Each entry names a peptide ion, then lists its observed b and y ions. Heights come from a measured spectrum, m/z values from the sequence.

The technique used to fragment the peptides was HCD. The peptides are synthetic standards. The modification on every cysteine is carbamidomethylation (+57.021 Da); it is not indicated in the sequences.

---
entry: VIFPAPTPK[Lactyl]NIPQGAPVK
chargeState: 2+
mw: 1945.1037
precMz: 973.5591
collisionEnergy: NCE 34
mass_to_charge: [696.404, 610.854, 1220.700, 213.160, 1418.800, 343.234, 1586.890, 923.531, 709.904, 793.949, 147.113, 1489.837, 360.228, 867.483, 809.488, 471.293, 1321.747, 457.281, 745.422]
intensity: [100, 82, 71, 57, 52, 47, 27, 25, 24, 19, 18, 16, 13, 11, 11, 9, 7, 7, 6]
label: ["y7", "y11^2", "y11", "b2", "y13", "y3", "y15", "y9", "y13^2", "y15^2", "y1", "y14", "b3", "y16^2", "y8", "y5", "y12", "b4", "y14^2"]

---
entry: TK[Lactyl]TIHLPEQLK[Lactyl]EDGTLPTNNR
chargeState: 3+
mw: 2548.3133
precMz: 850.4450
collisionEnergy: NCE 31
mass_to_charge: [601.305, 175.119, 302.171, 766.446, 714.389, 987.485, 403.219, 1116.528, 872.458, 815.437, 1233.684, 504.252, 301.156, 560.803, 1120.600, 1316.644, 653.362, 496.774, 892.445, 717.404, 617.346, 357.698, 918.473, 289.162, 383.727, 658.826, 432.253, 1124.582, 781.925, 1433.800, 992.541, 975.015, 1023.541, 1783.882, 1562.842]
intensity: [100, 58, 38, 32, 31, 30, 28, 24, 23, 22, 19, 18, 18, 17, 14, 14, 13, 11, 9, 8, 8, 8, 7, 6, 4, 3, 3, 3, 3, 3, 2, 2, 1, 1, 1]
label: ["y5", "y1", "b2", "b6", "y6", "y9", "b3", "y10", "y8", "y7", "b10", "y4", "y5^2", "b9^2", "b9", "y11", "b5", "b8^2", "y15^2", "b11^2", "b10^2", "y6^2", "b15^2", "y2", "b6^2", "y11^2", "b7^2", "y19^2", "b12^2", "b11", "b8", "b16^2", "b17^2", "y15", "b12"]

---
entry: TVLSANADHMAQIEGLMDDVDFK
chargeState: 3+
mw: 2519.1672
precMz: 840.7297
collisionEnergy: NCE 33
mass_to_charge: [201.123, 1039.476, 294.181, 1040.483, 1168.519, 869.371, 1239.579, 738.330, 409.208, 147.113, 508.277, 1160.533, 1281.603, 623.304, 1111.520, 314.207, 1480.699, 982.455, 1481.705, 1611.739, 1060.475, 620.293, 520.242, 874.903, 312.155, 1352.663, 401.239, 1409.662, 520.745]
intensity: [100, 68, 54, 45, 35, 34, 26, 25, 24, 22, 21, 20, 18, 17, 14, 13, 11, 11, 11, 8, 7, 6, 5, 4, 4, 4, 4, 4, 3]
label: ["b2", "y9", "y2", "b10", "y10", "y7", "b12", "y6", "y3", "y1", "y4", "y21^2", "y11", "y5", "b11", "b3", "y13", "y8", "b14", "y14", "y19^2", "b12^2", "y9^2", "y15^2", "y5^2", "b13", "b4", "y12", "b10^2"]

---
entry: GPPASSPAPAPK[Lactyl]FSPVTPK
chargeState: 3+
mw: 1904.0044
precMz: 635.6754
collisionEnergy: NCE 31
mass_to_charge: [536.805, 155.081, 244.166, 1072.604, 775.435, 665.325, 147.113, 541.334, 833.415, 345.213, 497.235, 628.366, 410.203, 323.171, 252.134, 620.850, 975.551, 1240.694, 271.171, 1408.783, 1130.584, 704.895, 1364.684, 488.279, 1143.641, 875.972, 1582.848, 388.221, 731.372, 924.499, 572.324, 1495.816, 748.411]
intensity: [100, 69, 57, 51, 41, 37, 29, 22, 18, 11, 10, 10, 8, 8, 7, 7, 6, 6, 6, 5, 3, 3, 3, 3, 2, 1, 1, 1, 1, 1, 1, 1, 1]
label: ["y9^2", "b2", "y2", "y9", "y7", "b8", "y1", "y5", "b10", "y3", "b6", "y6", "b5", "b4", "b3", "y11^2", "y8", "y11", "y5^2", "y13", "b12", "y13^2", "b14", "y8^2", "y10", "y17^2", "y15", "y7^2", "b15^2", "y18^2", "y10^2", "y14", "y14^2"]

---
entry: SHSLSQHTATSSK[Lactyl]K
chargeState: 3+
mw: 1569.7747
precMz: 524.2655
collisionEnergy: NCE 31
mass_to_charge: [225.098, 673.849, 693.378, 794.425, 622.341, 439.709, 147.113, 521.293, 640.305, 389.186, 312.130, 466.246, 931.484, 347.229, 573.791, 630.333, 425.214, 1146.575, 530.275, 434.261, 475.228, 525.752, 311.674, 256.627, 569.268, 1059.543, 320.656, 1050.496, 878.411, 949.449]
intensity: [100, 39, 34, 24, 23, 22, 18, 18, 14, 13, 12, 12, 10, 8, 6, 4, 4, 4, 4, 3, 1, 1, 1, 1, 1, 1, 1, 1, 1, 1]
label: ["b2", "y12^2", "y6", "y7", "y5", "b8^2", "y1", "y4", "b6", "b7^2", "b3", "y8^2", "y8", "y2", "y10^2", "y11^2", "b4", "y10", "y9^2", "y3", "b9^2", "b10^2", "y5^2", "b5^2", "b11^2", "y9", "b6^2", "b10", "b8", "b9"]

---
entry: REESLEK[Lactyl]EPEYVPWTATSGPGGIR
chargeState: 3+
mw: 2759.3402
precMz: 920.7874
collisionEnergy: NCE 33
mass_to_charge: [1199.617, 1073.511, 1073.526, 916.485, 1299.606, 815.437, 1561.738, 1462.670, 944.468, 744.400, 175.119, 1102.564, 556.320, 744.352, 643.352, 600.312, 499.299, 1302.627, 615.310, 1298.685, 731.378, 472.738, 731.838, 415.194, 650.307]
intensity: [100, 36, 36, 31, 22, 18, 14, 12, 12, 12, 11, 11, 11, 11, 10, 6, 6, 6, 5, 4, 4, 3, 2, 2, 2]
label: ["y12", "b8", "y19^2", "y10", "b10", "y9", "b12", "b11", "b7", "y8", "y1", "y11", "y6", "b6", "y7", "y12^2", "y5", "y23^2", "b5", "y13", "y14^2", "b7^2", "b11^2", "b3", "b10^2"]

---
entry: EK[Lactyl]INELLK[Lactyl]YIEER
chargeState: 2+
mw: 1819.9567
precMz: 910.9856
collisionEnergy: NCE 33
mass_to_charge: [1378.721, 330.166, 1022.552, 909.468, 709.352, 1491.805, 1135.636, 175.119, 304.162, 546.288, 433.204, 1264.678, 443.250, 557.293, 400.213]
intensity: [100, 78, 74, 67, 63, 54, 52, 47, 35, 31, 30, 29, 9, 8, 7]
label: ["y10", "b2", "y7", "y6", "y5", "y11", "y8", "y1", "y2", "y4", "y3", "y9", "b3", "b4", "b6^2"]